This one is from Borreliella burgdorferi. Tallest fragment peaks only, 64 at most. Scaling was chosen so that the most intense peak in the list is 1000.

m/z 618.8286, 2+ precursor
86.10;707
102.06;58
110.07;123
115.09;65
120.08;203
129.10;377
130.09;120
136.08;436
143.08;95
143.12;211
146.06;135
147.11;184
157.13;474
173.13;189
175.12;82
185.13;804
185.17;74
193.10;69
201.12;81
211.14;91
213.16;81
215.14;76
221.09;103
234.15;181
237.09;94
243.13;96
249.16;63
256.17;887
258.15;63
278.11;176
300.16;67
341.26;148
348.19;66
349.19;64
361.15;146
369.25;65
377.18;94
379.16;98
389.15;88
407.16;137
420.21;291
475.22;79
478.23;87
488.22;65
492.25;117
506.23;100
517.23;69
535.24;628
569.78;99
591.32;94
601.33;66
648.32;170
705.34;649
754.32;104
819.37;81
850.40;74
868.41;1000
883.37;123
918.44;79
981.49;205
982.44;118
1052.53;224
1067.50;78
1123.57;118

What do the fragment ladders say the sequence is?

Precursor m/z 618.8286 at 2+ works out to 1235.643 Da neutral mass.

The y ladder begins at 19.018 (water plus a proton) and is read from the C-terminus:
y1 147.11: +128.09 = K
y2 234.15: +87.04 = S
y? 420.21: +186.06 = perhaps W, or A + D, or E + G (order unknown)
y? 535.24: +115.03 = a mass that would fit D
y? 648.32: +113.08 = L/I
y? 705.34: +57.02 = G
y? 868.41: +163.07 = Y
y? 981.49: +113.08 = L/I
y? 1052.53: +71.04 = A
y? 1123.57: +71.04 = A
From the last y ion to the whole peptide (MH+): 113.08 = L/I

Start at 1.007 (a proton) and follow the b series from the N-terminus:
b2 185.13: +184.12 = perhaps A + L/I (order unknown)
b3 256.17: +71.04 = A
b4 369.25: +113.08 = L/I

The steps fix LAALYGL<115.03><186.06>SK, where a mass stands for residues that they leave open. L stands for leucine or isoleucine, which have the same mass.

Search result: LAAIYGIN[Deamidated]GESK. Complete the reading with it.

- N[Deamidated]: calculated 115.027, observed 115.03
- GE: calculated 186.064, observed 186.06
The peptide's calculated mass is 1235.640 Da.

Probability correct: 0.99
Ion assignments:
| m/z | ion |
|---|---|
| 147.11 | y1 +K |
| 234.15 | y2 +S |
| 420.21 | y4 +GE |
| 535.24 | y5 +N[Deamidated] |
| 648.32 | y6 +I |
| 705.34 | y7 +G |
| 868.41 | y8 +Y |
| 981.49 | y9 +I |
| 1052.53 | y10 +A |
| 1123.57 | y11 +A |
| 185.13 | b2 +LA |
| 256.17 | b3 +A |
| 369.25 | b4 +I |
| 129.10 | y1-H2O |
| 130.09 | y1-NH3 |
| 517.23 | y5-H2O |
| 850.40 | y8-H2O |
| 157.13 | a2 |
| 341.26 | a4 |
| 115.09 | internal AA-CO |
| 143.08 | internal AA |
| 193.10 | internal YG-CO |
| 221.09 | internal YG |
| 348.19 | internal AIY |
| 86.10 | L/I immonium |
| 102.06 | E immonium |
| 136.08 | Y immonium |